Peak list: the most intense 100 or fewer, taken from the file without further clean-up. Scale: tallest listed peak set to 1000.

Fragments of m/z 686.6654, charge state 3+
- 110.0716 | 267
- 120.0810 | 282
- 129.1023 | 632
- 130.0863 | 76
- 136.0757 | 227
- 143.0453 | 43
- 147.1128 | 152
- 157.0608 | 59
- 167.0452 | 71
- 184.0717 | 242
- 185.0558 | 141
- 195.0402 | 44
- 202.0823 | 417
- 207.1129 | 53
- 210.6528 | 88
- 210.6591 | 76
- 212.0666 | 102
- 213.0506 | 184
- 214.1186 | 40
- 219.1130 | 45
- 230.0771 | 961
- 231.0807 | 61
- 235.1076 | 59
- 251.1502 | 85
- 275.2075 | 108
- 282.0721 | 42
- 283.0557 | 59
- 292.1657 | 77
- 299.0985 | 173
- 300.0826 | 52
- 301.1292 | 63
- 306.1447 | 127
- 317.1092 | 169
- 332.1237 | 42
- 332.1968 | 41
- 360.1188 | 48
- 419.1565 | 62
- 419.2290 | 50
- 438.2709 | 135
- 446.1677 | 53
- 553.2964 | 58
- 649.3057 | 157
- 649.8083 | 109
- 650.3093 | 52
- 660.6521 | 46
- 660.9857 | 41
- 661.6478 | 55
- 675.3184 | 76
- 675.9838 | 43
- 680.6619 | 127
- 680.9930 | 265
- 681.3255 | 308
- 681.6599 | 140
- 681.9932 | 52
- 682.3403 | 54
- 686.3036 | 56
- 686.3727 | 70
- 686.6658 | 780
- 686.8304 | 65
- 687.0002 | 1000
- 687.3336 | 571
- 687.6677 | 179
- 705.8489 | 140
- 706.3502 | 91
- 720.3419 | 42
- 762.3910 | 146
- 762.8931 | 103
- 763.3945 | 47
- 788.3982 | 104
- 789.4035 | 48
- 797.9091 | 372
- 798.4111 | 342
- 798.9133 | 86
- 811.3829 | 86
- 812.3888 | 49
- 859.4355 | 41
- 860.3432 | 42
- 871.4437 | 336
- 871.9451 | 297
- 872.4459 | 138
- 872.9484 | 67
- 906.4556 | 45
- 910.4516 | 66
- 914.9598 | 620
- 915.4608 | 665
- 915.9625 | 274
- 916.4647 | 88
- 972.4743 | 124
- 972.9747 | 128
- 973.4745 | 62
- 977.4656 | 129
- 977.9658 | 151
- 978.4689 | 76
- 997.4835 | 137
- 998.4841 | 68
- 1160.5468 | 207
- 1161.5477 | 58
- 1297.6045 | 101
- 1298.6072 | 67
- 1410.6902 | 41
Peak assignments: 110.0716 is immonium H; 120.0810 is immonium F; 129.1023 is y1-H2O+; 130.0863 is y1-NH3+; 136.0757 is immonium Y; 147.1128 is y1+; 202.0823 is a2+; 207.1129 is internal SF-CO; 212.0666 is b2-H2O+; 213.0506 is b2-NH3+; 219.1130 is internal FA; 230.0771 is b2+; 231.0807 is b2+ iso1; 235.1076 is internal SF; 251.1502 is internal LH; 275.2075 is y2+; 292.1657 is internal YK; 299.0985 is b3-H2O+; 300.0826 is b3-NH3+; 301.1292 is internal HY; 306.1447 is internal SFA; 317.1092 is b3+; 332.1968 is internal FAL; 419.2290 is internal SFAL; 438.2709 is y3+; 446.1677 is b4-H2O+; 553.2964 is y4+; 649.3057 is y10++; 649.8083 is y10++ iso1; 650.3093 is y10++ iso2; 680.6619 is p-H2O+++; 680.9930 is p-NH3+++; 681.3255 is p-NH3+++ iso1; 681.6599 is p-NH3+++ iso2; 681.9932 is p-NH3+++ iso3; 682.3403 is y5+; 686.6658 is p+++; 687.0002 is p+++ iso1; 687.3336 is p+++ iso2; 687.6677 is p+++ iso3; 705.8489 is y11++; 706.3502 is y11++ iso1; 762.3910 is y12++; 762.8931 is y12++ iso1; 763.3945 is y12++ iso2; 797.9091 is y13++; 798.4111 is y13++ iso1; 798.9133 is y13++ iso2; 811.3829 is y6+; 812.3888 is y6+ iso1; 871.4437 is y14++; 871.9451 is y14++ iso1; 872.4459 is y14++ iso2; 872.9484 is y14++ iso3; 910.4516 is y7+; 914.9598 is y15++; 915.4608 is y15++ iso1; 915.9625 is y15++ iso2; 916.4647 is y15++ iso3; 972.4743 is y16++; 972.9747 is y16++ iso1; 973.4745 is y16++ iso2; 997.4835 is y8+; 998.4841 is y8+ iso1; 1160.5468 is y9+; 1161.5477 is y9+ iso1; 1297.6045 is y10+; 1298.6072 is y10+ iso1; 1410.6902 is y11+
Call: NDSFALLHYSVEEDYKK
Chance of being right: 99%
Competing matches: none
PTMs: none; Chemical formula: C93H136N22O31; Calculated mass: 2056.9742 Da; Precursor mass error: +0.1 ppm; Intensity explained: 86%; Cleavages seen: 16 of 16; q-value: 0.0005; Species: Bacillus subtilis; Order taken from the database: none

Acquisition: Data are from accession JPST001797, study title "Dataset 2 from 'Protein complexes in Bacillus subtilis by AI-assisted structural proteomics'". The biological source of the sample is Bacillus subtilis subsp. subtilis str. 168. Sample conditions: strain: 168; material: cell debris (insoluble fraction); treatment: in-cell crosslinking with DSSO; fraction: SCX 14. The sample was digested using trypsin. Instrument used: Q Exactive HF.